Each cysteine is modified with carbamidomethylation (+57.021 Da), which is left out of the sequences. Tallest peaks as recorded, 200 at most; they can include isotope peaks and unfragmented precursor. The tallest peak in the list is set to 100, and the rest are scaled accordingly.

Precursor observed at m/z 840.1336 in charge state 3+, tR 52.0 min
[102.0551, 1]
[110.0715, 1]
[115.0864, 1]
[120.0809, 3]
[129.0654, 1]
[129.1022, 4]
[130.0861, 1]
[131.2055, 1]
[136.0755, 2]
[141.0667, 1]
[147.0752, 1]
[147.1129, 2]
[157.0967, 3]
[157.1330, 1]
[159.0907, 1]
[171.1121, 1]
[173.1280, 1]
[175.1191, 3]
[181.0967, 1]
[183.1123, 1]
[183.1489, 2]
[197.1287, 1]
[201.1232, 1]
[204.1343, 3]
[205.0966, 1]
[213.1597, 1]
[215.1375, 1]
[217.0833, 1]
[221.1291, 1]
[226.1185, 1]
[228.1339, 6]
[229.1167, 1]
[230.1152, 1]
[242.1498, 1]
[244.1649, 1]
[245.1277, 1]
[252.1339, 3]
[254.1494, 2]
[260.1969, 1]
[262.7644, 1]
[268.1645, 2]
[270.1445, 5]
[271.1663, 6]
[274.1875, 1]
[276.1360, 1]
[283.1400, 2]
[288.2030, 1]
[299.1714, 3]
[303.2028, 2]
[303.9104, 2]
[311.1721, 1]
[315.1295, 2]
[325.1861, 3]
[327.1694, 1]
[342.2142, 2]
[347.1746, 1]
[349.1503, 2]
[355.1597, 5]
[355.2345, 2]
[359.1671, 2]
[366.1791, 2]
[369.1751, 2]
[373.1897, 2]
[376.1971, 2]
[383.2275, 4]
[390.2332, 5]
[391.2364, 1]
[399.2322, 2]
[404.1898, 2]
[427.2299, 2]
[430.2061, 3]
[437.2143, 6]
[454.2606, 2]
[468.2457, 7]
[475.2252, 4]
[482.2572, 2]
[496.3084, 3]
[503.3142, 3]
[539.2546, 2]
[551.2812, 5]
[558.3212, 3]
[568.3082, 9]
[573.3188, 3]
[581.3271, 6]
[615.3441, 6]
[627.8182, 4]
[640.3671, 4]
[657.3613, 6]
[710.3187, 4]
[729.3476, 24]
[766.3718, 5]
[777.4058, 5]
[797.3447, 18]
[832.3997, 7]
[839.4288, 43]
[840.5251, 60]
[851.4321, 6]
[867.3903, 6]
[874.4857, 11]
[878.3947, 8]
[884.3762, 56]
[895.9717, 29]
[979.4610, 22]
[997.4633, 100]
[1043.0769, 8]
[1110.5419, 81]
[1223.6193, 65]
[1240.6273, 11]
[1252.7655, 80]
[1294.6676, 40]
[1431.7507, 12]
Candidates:
1. GVAAAGFGAAAFM[Oxidation]KPLLQNLALSVGK	90%
Theoretical neutral mass: 2517.3778 Da
Precursor mass error: +0.5 ppm
Bond coverage: 10 of 25
Protein: Alpha-glucan water dikinase phosphohistidine-like domain-containing protein (PPAR00522_LOCUS11336, A0A7S0UXT4)
Residues: 5-30
Observed mass: 2517.379 Da
Residues whose order the peaks leave open: G1-V2, A5-G6, F7-K14, P15-A21
Explained peaks: 120.0809 (immonium F), 129.1022 (a(2)+), 130.0861 (y(1)-NH3+), 147.1129 (y(1)+), 157.0967 (b(2)+), 204.1343 (y(2)+), 228.1339 (b(3)+), 299.1714 (b(4)+), 303.2028 (y(3)+), 390.2332 (y(4)+), 391.2364 (y(4)+ iso1), 399.2322 (a(6)+), 427.2299 (b(6)+), 503.3142 (y(5)+), 1252.7655 (y(12)+)
Looks chimeric with: ANPTALLLSSCMMLR, charge 2, m/z 839.43; its peaks: 175.1191 (y(1)+), 283.1400 (b(3)+), 288.2030 (y(2)+), 568.3082 (b(6)+), 710.3187 (y(5)+), 797.3447 (y(6)+), 884.3762 (y(7)+), 997.4633 (y(8)+), 1110.5419 (y(9)+), 1294.6676 (y(11)+)

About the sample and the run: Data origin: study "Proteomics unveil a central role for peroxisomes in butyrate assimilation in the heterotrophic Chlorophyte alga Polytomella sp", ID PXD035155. Material from Polytomella sp. SAG 198.80 was analysed. Experimental condition: strain: SAG 198.80; material: cells; medium: HAP medium with acetate (1 gC/L); time: exponential growth phase. The protein sample was treated with trypsin for digestion. Mass spectrometer used: Q Exactive HF.